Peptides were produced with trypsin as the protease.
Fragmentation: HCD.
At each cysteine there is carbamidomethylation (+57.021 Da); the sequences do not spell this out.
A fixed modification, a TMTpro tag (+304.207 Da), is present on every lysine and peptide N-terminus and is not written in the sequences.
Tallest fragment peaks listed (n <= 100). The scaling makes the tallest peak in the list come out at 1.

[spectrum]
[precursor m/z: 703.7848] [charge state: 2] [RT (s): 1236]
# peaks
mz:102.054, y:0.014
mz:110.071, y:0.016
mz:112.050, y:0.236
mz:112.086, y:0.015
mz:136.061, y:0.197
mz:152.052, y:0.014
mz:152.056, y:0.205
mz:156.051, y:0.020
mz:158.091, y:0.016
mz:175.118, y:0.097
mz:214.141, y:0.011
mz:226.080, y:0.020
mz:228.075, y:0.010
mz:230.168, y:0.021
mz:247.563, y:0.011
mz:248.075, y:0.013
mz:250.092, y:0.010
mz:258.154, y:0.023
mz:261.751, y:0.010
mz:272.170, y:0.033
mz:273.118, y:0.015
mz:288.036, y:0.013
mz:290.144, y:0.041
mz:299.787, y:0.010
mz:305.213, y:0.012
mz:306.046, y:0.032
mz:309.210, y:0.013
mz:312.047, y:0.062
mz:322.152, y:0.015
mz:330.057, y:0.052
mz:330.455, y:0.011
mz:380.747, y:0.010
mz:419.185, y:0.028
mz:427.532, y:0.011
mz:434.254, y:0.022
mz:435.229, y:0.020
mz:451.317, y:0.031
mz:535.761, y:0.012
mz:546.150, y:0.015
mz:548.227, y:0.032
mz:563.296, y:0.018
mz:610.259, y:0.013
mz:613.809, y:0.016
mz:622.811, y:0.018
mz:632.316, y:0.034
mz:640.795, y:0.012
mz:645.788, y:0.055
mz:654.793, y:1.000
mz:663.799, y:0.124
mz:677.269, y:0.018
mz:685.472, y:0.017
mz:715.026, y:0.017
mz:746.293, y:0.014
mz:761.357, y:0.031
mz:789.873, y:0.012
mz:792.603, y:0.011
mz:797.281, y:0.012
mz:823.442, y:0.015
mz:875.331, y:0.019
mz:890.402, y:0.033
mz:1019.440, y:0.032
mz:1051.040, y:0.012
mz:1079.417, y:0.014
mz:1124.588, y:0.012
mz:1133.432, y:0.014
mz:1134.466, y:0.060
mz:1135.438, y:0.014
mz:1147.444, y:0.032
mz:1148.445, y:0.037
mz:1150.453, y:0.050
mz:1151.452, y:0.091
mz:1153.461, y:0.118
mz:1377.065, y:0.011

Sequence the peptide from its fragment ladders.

The precursor is at m/z 703.7848, its charge is 2+, and its neutral mass is 1405.555 Da.

y ladder from the C-terminus, baseline water + proton = 19.018:
y1 175.118: +156.100 = R
y2 290.144: +115.026 = D
y3 419.185: +129.041 = E
y4 548.227: +129.042 = E
y5 677.269: +129.042 = E
From the final y ion to the whole peptide (MH+): 729.29 = an unresolved gap

For the b series, read from the N-terminus and start from a proton (1.007):
b1 434.254: +433.247 = E with the terminal +304.21
b2 563.296: +129.042 = E

Given the precursor mass, the b ion at 563.296 and the y ion at 677.269 break bonds that are 167.00 apart: S(+79.97)

Peptide match EES(ph)EEEDR; calc. mass 1405.557 Da.

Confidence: near certain
Explained peaks:
y1	175.118
y2	290.144
y3	419.185
y4	548.227
y5	677.269
b1	434.254
b2	563.296
y1-NH3	158.091
y2-NH3	273.118
y6-H3PO4	746.293
y7-H3PO4	875.331
b3-H3PO4	632.316
b4-H3PO4	761.357
b5-H3PO4	890.402
b6-H3PO4	1019.440
b7-H3PO4	1134.466
prec-H3PO4²⁺	654.793
imm. E	102.054
imm. R-NH3	112.086
cleaved tag	305.213